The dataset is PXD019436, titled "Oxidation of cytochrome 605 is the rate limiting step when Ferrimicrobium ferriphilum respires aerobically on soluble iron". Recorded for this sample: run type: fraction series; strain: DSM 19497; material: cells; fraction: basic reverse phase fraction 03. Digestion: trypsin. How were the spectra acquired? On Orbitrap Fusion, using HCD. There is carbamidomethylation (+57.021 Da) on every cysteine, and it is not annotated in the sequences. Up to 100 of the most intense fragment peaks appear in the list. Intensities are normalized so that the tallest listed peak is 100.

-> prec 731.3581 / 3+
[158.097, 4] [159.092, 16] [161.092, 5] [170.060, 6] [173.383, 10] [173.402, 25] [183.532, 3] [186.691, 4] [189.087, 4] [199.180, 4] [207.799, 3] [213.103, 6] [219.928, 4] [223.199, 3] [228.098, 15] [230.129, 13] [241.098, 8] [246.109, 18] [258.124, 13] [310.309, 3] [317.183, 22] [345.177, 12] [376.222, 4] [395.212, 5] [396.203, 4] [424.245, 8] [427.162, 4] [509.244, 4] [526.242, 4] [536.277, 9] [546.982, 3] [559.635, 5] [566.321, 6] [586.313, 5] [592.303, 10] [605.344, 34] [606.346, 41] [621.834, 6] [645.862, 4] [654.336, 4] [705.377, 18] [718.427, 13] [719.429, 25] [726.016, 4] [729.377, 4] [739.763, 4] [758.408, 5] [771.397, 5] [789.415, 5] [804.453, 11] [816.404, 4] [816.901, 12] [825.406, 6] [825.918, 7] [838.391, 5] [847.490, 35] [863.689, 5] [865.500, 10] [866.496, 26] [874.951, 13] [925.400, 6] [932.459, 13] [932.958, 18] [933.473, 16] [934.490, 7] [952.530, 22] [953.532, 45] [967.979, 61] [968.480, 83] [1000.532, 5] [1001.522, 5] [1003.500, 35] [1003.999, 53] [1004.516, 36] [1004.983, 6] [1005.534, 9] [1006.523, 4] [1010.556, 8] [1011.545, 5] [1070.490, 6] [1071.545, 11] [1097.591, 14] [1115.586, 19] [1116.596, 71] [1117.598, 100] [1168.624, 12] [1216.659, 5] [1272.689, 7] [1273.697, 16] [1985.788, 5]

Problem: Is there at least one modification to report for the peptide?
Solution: No, none.

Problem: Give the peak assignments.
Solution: 566.32 is y4, 847.49 is y7 +PAL, 424.25 is y7(2+), 1010.56 is y8 +Y, 1097.59 is y9 +S, 1168.62 is y10 +A, 825.41 is y14(2+), 874.95 is y15(2+) +V, 932.46 is y16(2+) +D, 967.98 is y17(2+) +A, 1003.50 is y18(2+) +A, 258.12 is b2 +WA, 816.40 is y14-18(2+), 816.90 is y14-17(2+), 230.13 is a2, 159.09 is immonium W, 932.96 is y16(2+) 13C, 968.48 is y17(2+) 13C, 1004.00 is y18(2+) 13C

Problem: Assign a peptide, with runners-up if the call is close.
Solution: WAADVQESHASYPALMLFR
Certainty: secure
Other candidates: -

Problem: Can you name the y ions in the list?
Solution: y4, y7, y8, y9, y10, y14, y15, y16, y17 and y18.

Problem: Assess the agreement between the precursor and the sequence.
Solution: The computed m/z is 731.3580; the error is therefore +0.2 ppm.

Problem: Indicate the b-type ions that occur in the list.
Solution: b2.

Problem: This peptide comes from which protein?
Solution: Uncharacterized protein (FEAC_28350, A0A0D8FQ51), residues 232 to 250.